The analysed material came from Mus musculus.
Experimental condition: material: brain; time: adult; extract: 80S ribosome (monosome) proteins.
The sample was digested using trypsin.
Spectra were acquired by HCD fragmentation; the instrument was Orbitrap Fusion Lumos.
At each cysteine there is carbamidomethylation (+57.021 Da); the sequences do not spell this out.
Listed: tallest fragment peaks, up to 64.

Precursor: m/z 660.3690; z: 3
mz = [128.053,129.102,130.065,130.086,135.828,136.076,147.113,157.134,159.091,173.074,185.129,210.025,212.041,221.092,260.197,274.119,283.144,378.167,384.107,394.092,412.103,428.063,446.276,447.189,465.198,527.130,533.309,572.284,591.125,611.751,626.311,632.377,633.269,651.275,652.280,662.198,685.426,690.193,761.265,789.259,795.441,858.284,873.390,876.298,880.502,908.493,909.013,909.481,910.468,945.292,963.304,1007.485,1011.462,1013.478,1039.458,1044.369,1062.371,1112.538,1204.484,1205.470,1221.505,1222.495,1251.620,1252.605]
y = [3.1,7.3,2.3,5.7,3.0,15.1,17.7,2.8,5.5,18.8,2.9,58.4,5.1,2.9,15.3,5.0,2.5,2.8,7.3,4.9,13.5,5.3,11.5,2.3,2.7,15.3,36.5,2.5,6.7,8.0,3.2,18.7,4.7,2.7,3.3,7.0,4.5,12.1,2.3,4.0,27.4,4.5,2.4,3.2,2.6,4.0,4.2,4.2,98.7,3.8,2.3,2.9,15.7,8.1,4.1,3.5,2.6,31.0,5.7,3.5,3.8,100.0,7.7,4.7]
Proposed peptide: YGGTFQNVSVKLPITLNK, 60%
Precursor neutral mass: 1978.085 Da
What each peak is:
- y1-H2O, 129.102
- y1-NH3, 130.086
- immonium Y, 136.076
- y1, 147.113
- b2, 221.092
- y6, 685.426
- b17-NH3(2+), 908.493